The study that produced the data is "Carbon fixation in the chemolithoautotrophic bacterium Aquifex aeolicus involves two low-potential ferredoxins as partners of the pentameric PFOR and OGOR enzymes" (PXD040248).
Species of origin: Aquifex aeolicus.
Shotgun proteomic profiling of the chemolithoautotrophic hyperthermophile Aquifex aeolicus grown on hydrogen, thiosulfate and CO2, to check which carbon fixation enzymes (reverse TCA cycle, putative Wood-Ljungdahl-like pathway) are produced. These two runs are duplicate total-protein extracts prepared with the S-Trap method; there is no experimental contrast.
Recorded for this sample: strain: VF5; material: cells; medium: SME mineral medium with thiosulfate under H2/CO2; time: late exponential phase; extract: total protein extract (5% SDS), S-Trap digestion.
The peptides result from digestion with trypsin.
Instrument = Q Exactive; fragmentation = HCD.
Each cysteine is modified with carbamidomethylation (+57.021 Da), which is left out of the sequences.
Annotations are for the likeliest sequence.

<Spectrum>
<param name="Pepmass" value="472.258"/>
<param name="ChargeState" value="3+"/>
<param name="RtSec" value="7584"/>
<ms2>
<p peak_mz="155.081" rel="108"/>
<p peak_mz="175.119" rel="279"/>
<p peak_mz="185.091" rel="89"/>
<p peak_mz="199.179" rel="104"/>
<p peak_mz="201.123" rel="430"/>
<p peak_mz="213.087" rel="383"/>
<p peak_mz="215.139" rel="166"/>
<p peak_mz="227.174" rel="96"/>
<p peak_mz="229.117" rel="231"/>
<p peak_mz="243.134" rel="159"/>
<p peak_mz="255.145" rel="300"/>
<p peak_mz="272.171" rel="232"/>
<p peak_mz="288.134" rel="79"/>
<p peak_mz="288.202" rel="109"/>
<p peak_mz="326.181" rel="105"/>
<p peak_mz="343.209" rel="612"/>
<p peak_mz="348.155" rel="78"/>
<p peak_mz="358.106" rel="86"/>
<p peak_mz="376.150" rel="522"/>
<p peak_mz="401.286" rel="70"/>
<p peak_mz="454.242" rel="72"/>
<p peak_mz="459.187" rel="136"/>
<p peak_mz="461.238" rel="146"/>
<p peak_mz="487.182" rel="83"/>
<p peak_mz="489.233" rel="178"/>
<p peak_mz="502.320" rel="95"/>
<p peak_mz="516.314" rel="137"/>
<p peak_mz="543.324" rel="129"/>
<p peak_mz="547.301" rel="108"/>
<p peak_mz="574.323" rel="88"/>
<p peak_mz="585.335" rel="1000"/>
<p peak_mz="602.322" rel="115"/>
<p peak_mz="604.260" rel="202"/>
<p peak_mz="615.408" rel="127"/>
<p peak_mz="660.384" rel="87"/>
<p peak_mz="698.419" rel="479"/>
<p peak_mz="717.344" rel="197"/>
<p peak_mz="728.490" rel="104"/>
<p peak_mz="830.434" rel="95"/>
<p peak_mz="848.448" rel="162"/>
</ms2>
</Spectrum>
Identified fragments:
175.119: y1+
272.171: y2+
343.209: y3+
585.335: y5+
698.419: y6+
229.117: b2+
604.260: b5+
717.344: b6+
830.434: b7+
255.145: y2-NH3+
326.181: y3-NH3+
454.242: y4-H2O+
201.123: a2+
185.091: int(PD-CO)
199.179: int(LL-CO)
213.087: int(PD)
215.139: int(LE-CO)
227.174: int(LL)
243.134: int(LE)
376.150: int(PDY)
489.233: int(PDYL)
Leading candidate: VEPDYLLLEAPR
Assignment confidence: high, 99%
Elemental formula: C65H103N15O20
Calculated mass: 1413.7504 Da
Bond coverage: 7 of 11
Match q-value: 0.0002
Protein: Ferredoxin oxidoreductase alpha subunit (forA2, O67229)
Residues: 7-18
Observed mass: 1413.752 Da
Termini: one end was not made by the enzyme
Order not fixed by the main ion series: V1-E2, P3-Y5, L8-E9